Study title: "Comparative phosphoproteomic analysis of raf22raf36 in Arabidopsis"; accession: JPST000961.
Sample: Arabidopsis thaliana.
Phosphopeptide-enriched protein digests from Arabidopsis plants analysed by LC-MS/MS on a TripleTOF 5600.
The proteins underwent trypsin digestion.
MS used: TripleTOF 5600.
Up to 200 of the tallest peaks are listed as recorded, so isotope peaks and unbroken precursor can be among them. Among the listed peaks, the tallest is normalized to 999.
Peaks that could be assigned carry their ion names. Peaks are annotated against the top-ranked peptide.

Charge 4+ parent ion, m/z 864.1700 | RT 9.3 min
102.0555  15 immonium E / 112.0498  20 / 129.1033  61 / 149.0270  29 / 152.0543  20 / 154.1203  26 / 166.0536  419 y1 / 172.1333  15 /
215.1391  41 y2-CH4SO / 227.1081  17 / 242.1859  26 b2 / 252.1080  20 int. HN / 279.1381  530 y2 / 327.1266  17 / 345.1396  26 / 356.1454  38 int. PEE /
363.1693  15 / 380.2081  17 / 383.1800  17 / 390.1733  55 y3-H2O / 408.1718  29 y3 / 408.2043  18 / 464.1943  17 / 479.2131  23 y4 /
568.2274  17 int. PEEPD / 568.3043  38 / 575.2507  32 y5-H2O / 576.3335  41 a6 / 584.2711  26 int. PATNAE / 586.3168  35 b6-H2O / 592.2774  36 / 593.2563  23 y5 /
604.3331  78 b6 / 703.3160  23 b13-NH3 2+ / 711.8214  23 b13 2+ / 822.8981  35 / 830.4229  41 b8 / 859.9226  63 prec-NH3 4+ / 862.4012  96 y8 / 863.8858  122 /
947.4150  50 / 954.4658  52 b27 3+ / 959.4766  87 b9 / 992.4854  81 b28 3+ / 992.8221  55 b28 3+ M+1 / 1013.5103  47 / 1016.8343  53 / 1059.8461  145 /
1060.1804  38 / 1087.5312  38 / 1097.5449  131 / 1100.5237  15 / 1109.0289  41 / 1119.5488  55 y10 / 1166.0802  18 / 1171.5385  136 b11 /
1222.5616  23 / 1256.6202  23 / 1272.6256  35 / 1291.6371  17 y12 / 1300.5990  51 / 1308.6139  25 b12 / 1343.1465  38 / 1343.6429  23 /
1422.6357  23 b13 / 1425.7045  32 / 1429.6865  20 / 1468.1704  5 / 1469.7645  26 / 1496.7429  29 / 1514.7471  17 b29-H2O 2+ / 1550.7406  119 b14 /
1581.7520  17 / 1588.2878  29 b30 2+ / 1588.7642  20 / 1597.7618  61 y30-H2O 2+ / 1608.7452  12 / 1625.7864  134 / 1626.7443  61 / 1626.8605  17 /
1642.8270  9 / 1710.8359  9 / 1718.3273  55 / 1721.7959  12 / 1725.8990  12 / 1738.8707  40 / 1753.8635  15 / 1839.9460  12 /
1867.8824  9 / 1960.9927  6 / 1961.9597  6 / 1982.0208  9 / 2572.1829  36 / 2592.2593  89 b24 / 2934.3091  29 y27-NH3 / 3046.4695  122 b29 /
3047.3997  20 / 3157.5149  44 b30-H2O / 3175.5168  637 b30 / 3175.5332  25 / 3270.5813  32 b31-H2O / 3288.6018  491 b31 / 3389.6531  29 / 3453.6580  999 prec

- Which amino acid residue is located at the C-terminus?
  Methionine [M].

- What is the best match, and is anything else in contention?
  1. KLSSSTPEEPDHNKPVEGTETATRPATNAELM(ox) (99%)

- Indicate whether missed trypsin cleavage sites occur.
  1 left uncut: after K1.